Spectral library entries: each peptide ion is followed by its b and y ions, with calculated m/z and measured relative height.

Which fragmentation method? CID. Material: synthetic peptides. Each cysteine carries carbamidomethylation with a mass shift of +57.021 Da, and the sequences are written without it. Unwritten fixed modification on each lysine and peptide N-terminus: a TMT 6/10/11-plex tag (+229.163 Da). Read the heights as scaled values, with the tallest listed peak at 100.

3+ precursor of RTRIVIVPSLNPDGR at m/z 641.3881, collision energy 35
232.140	15	y2
428.220	3	y8²⁺
444.220	1	y4
484.832	3	b6²⁺
534.296	6	y10²⁺
558.263	1	y5
582.893	1	b8²⁺
583.830	1	y11²⁺
626.409	10	b9²⁺
671.347	1	y6
682.951	2	b10²⁺
718.423	2	y13²⁺
739.972	6	b11²⁺
758.379	2	y7
768.946	3	y14²⁺
788.498	2	b12²⁺
846.012	100	b13²⁺
855.432	11	y8
874.523	4	b14²⁺
954.500	1	y9
1067.584	2	y10

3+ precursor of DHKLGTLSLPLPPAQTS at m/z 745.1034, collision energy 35
345.197	1	b1
503.246	1	y5
600.299	27	y6
655.895	2	b8²⁺
712.437	20	b9²⁺
713.383	4	y7
760.964	2	b10²⁺
810.436	3	y8
817.506	100	b11²⁺
866.032	2	b12²⁺
950.077	10	b14²⁺
1014.106	9	b15²⁺

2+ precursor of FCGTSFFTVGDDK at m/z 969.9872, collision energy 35
376.276	99	y1
377.239	24	b1
491.303	85	y2
537.269	15	b2
594.291	11	b3
606.330	5	y3
663.351	57	y4
673.346	1	y10²⁺
695.338	16	b4
762.419	25	y5
781.872	2	y12²⁺
782.370	23	b5
863.467	41	y6
929.439	36	b6
1010.536	33	y7
1076.507	38	b7
1157.604	15	y8
1177.555	27	b8
1244.636	21	y9
1276.623	33	b9
1333.645	8	b10
1345.684	8	y10
1402.705	19	y11
1448.672	94	b11
1562.736	31	y12
1563.699	100	b12

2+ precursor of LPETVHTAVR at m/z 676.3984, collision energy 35
343.254	30	b1
345.224	3	y3
446.272	2	y4
453.766	3	b6²⁺
504.290	7	b7²⁺
505.275	6	y9²⁺
539.808	5	b8²⁺
569.350	7	b3
583.331	3	y5
589.343	6	b9²⁺
670.397	3	b4
682.399	1	y6
769.466	5	b5
783.447	9	y7
906.525	3	b6
912.490	1	y8
1007.572	2	b7
1009.543	100	y9
1078.609	2	b8
1177.678	8	b9

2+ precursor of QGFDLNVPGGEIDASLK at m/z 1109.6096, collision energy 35
358.229	3	b1
376.276	6	y1
415.250	1	b2
489.360	4	y2
562.319	4	b3
576.392	5	y3
647.429	31	y4
677.346	37	b4
762.456	6	y5
790.430	7	b5
875.540	6	y6
904.473	40	b6
1003.541	70	b7
1004.583	23	y7
1061.604	5	y8
1100.594	4	b8
1118.625	4	y9
1157.615	2	b9
1214.637	7	b10
1215.678	100	y10
1314.747	8	y11
1343.679	5	b11
1428.790	8	y12
1456.763	3	b12
1541.874	25	y13
1571.790	20	b13
1642.827	3	b14
1656.901	3	y14
1729.859	2	b15
1842.943	4	b16
1860.990	3	y16